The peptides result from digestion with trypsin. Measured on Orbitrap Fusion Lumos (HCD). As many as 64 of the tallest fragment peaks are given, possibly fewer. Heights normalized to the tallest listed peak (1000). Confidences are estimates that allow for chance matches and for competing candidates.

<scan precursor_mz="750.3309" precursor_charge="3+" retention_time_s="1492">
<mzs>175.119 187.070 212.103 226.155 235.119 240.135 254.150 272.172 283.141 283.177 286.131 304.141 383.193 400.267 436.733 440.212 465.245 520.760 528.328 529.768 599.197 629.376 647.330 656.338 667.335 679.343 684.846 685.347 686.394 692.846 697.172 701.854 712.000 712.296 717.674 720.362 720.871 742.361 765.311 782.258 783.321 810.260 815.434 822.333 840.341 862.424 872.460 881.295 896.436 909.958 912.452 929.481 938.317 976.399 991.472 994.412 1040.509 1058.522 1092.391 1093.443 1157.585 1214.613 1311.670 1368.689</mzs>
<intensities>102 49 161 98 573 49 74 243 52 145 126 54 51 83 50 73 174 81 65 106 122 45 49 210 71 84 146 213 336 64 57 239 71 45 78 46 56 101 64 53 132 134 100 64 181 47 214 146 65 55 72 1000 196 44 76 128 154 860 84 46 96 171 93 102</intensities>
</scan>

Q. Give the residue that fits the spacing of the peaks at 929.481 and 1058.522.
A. For a gap of 129.041, the match is glutamate (E), with residue mass 129.043.

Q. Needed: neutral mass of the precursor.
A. With 1.00728 as the proton mass, (m/z − 1.00728) × 3 = 2247.971 Da.

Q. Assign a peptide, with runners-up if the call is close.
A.
1. HPS(ph)S(ph)QLAGPGVEGGEGTQKPR (99%)

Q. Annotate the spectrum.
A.
y1+: 175.119
y2+: 272.172
y3+: 400.267
y4+: 528.328
y5+: 629.376
y6+: 686.394
y7+: 815.434
y8+: 872.460
y8++: 436.733
y9+: 929.481
y9++: 465.245
y10+: 1058.522
y10++: 529.768
y11+: 1157.585
y12+: 1214.613
y13+: 1311.670
y13++: 656.338
y14+: 1368.689
y14++: 684.846
y15++: 720.362
b2+: 235.119
b5+: 697.172
b6+: 810.260
b7+: 881.295
b8+: 938.317
b10+: 1092.391
y9-NH3+: 912.452
y10-H2O+: 1040.509
y10-H2O++: 520.760
y13-H2O++: 647.330
b3-H3PO4+: 304.141
b5-H3PO4+: 599.197
b7-H3PO4+: 783.321
b8-H3PO4+: 840.341
b10-H3PO4+: 994.412
parent-H3PO4+++: 717.674
int(EG): 187.070
int(GPG): 212.103
int(KP): 226.155
int(PGV): 254.150
int(AGPG): 283.141
int(PGVE): 383.193
int(PGVEG): 440.212
y14++ 13C: 685.347